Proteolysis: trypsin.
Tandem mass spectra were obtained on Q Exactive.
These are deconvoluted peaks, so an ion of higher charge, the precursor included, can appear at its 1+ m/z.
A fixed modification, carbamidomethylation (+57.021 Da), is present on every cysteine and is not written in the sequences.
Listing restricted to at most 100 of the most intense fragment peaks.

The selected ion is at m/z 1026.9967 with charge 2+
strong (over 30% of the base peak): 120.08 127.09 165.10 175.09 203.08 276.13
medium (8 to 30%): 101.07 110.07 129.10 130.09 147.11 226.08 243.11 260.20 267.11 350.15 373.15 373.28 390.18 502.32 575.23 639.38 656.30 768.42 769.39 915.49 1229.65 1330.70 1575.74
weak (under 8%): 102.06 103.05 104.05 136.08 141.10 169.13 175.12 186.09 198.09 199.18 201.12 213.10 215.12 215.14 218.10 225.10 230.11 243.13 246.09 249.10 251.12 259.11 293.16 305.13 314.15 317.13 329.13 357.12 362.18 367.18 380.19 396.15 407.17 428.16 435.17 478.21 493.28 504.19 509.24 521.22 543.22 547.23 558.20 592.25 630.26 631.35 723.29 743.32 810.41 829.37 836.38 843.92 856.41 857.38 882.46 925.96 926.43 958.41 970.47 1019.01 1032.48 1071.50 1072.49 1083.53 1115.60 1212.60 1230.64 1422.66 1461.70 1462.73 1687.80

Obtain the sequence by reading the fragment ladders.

The uncharged mass of the precursor at m/z 1026.9967 (2+) is 2051.979 Da.

y fragments, read from the C-terminus, starting with one water and one proton (19.018):
y1 147.11: +128.09 = K
y2 260.20: +113.09 = L/I
y3 373.28: +113.08 = L/I
y4 502.32: +129.04 = E
y5 639.38: +137.06 = H
y6 768.42: +129.04 = E
y7 915.49: +147.07 = F
y9 1115.60: +200.11 = a gap that fits L/I + S, or T + V (order open)
y10 1229.65: +114.05 = N
y11 1330.70: +101.05 = T
From: last y ion; to: whole peptide (MH+); difference: 722.29 = a gap of unknown composition

With a proton (1.007) as the starting point, the b ladder from the N-terminus reads:
b2 203.08: +202.07 = a gap that fits A + M, or D + S (order open)
b3 350.15: +147.07 = F
b4 478.21: +128.06 = Q
b5 592.25: +114.04 = N
b6 723.29: +131.04 = M

Together the steps give <202.07>FQNMTN<200.11>FEHELLK, with each open stretch written as its mass. Any L could be I.

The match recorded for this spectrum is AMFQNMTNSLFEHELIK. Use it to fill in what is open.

202.07 Da is AM, whose residues add up to 202.078.
200.11 Da is SL, whose residues add up to 200.116.
The peptide's calculated mass is 2051.981 Da.

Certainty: 99%
Interpreted peaks: 101.07 imm(Q), 102.06 imm(E), 104.05 imm(M), 110.07 imm(H), 120.08 imm(F), 129.10 y1-H2O, 130.09 y1-NH3, 147.11 y1, 175.09 a2, 201.12 internal-SL, 203.08 b2, 215.12 internal-QN-CO, 215.14 internal-EL-CO, 218.10 internal-NM-CO, 243.11 internal-QN, 243.13 internal-EL, 246.09 internal-NM, 249.10 internal-EH-H2O, 260.20 y2, 267.11 internal-EH, 276.13 internal-FQ, 350.15 b3, 362.18 internal-HEL-H2O, 373.28 y3, 380.19 internal-HEL, 390.18 internal-FQN, 396.15 internal-EHE, 407.17 internal-MFQ, 478.21 b4, 493.28 internal-HELI, 502.32 y4, 509.24 internal-EHEL, 521.22 internal-MFQN, 543.22 internal-FEHE, 575.23 b5-NH3, 592.25 b5, 639.38 y5, 723.29 b6, 768.42 y6, 843.92 y14-NH3^2, 915.49 y7, 925.96 y15^2, 1115.60 y9, 1229.65 y10, 1330.70 y11